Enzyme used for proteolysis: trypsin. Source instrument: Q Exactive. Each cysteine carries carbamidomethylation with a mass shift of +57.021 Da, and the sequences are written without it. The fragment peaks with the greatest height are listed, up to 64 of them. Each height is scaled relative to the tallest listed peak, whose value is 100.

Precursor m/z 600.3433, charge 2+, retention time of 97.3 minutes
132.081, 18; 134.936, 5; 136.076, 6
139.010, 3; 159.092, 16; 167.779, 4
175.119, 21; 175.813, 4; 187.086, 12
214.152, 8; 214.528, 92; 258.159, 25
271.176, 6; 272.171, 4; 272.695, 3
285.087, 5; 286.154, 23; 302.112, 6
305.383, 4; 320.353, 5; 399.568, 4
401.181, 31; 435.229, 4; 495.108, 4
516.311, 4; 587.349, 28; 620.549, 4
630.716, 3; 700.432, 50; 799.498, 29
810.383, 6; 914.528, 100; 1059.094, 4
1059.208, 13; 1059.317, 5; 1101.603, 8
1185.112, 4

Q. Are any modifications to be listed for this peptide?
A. No, there is none to report.

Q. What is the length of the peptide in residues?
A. Residue count: 10.

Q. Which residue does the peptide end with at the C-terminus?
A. Arginine, written R.

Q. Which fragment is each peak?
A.
| m/z | ion |
|---|---|
| 175.119 | y_1 |
| 516.311 | y_4 |
| 587.349 | y_5 |
| 700.432 | y_6 |
| 799.498 | y_7 |
| 914.528 | y_8 |
| 286.154 | b_2 |
| 401.181 | b_3 |
| 271.176 | y_2-NH3 |
| 258.159 | a_2 |
| 302.112 | internal WD |
| 159.092 | immonium W |

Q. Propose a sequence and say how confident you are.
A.
1) VWDVLAEVIR 99%

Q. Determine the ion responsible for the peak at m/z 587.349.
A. Identity of m/z 587.349: y_5 - the last 5 residues (AEVIR), charge 1+.

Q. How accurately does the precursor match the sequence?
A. Using the theoretical m/z of 600.3428, one obtains an error of +0.9 ppm.

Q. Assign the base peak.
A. At m/z 914.528: y_8, corresponding to the last 8 residues (DVLAEVIR), charge 1+.

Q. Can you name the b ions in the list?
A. b2 and b3.